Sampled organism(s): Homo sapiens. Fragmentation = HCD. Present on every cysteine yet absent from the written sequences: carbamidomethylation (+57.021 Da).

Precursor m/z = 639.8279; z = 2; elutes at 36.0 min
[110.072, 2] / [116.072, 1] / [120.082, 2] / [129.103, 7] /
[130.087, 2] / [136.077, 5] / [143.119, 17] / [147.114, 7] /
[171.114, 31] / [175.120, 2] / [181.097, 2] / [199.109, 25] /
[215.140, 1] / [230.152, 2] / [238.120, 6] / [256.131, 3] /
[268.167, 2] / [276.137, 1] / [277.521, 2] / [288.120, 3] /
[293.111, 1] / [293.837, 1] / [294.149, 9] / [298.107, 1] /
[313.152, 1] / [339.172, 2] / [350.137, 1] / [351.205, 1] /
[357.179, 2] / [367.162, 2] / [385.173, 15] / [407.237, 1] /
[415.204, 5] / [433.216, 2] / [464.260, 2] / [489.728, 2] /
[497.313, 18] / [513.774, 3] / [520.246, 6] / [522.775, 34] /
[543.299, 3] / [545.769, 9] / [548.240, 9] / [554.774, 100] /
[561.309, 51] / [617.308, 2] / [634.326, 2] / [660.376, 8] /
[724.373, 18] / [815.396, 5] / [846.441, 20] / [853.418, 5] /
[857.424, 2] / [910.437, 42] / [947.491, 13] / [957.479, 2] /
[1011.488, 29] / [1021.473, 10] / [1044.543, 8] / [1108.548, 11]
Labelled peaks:
| m/z | ion |
|---|---|
| 554.774 | y10++ |
| 561.309 | y5+ |
| 910.437 | y8+ |
| 522.775 | y10-CH4SO++ |
| 171.114 | b2+ |
| 1011.488 | y9+ |
| 199.109 | PT internal |
| 846.441 | y8-CH4SO+ |
| 724.373 | y6+ |
| 497.313 | y5-CH4SO+ |
| 143.119 | a2+ |
| 385.173 | PTGE internal |
| 947.491 | y9-CH4SO+ |
| 1108.548 | y10+ |
| 548.240 | PTGEY internal |
| 294.149 | y2+ |
| 545.769 | y10-H2O++ |
| 1044.543 | y10-CH4SO+ |
| 660.376 | y6-CH4SO+ |
| 129.103 | y1-H2O+ |
| 147.114 | y1+ |
| 238.120 | PTG-H2O internal |
| 136.077 | imm Y |
| 415.204 | PGLM(+15.99) internal |
| 815.396 | b8+ |
| 853.418 | y7+ |
| 256.131 | PTG internal |
| 288.120 | TGE internal |
| 130.087 | y1-NH3+ |
| 181.097 | PT-H2O internal |
| 230.152 | y2-CH4SO+ |
| 464.260 | y4+ |
| 268.167 | b3+ |
| 351.205 | b4-H2O+ |
| 350.137 | GEY internal |
| 407.237 | y3+ |
| 276.137 | y2-H2O+ |
Rank 1: GLPTGEYPGLM(+15.99)K
Estimated confidence: near certain
PTMs: oxidation on M11 | Chemical formula: C57H91N13O18S | Theoretical neutral mass: 1277.6326 Da | Share of listed intensity explained: 91% | Bond coverage: 10 of 11 | From protein: Peroxisomal sarcosine oxidase (PIPOX, Q9P0Z9) | Observed mass: 1277.641 Da | Stretches of unproven order: G1-L2